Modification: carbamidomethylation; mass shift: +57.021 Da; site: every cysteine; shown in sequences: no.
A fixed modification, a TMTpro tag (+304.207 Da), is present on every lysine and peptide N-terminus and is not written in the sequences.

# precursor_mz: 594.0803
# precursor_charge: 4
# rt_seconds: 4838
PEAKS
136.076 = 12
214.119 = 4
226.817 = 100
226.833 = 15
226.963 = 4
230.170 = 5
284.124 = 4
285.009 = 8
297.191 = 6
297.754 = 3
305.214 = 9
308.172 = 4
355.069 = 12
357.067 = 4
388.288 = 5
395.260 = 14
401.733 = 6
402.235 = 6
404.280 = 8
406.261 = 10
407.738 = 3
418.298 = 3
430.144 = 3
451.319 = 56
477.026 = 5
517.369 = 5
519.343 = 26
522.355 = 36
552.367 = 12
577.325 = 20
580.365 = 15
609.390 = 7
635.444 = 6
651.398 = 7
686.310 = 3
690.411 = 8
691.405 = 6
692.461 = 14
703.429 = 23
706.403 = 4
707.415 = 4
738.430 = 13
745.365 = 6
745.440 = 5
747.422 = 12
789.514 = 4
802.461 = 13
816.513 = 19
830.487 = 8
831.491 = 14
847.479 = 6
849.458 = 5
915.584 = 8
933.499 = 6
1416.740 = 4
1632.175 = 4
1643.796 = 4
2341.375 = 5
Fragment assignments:
136.076 imm Y
284.124 internal-PEG
305.214 cleaved tag
406.261 b1
451.319 y1
519.343 b2
552.367 y2
609.390 y3
706.403 y4-H2O
745.440 b4
802.461 b5
933.499 b6
Putative peptide: TLPEGMQIVVNYDGTK
Probability: 99%
Molecular formula: C93[13C]14H175N21[15N]4O32S | Theoretical neutral mass: 2372.2907 Da | Mass error: +0.6 ppm | Explained intensity: 26% | From protein: Acriflavin resistance protein (acrF, Q6MPG6) | Position in protein: 313-328 | Measured neutral mass: 2372.292 Da

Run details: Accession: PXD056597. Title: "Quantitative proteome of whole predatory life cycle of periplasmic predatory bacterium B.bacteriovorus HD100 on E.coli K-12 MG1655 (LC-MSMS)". The origin of the sample is Bdellovibrio bacteriovorus HD100. Peptides were produced with trypsin as the protease. The instrument in this experiment was Orbitrap Fusion Lumos.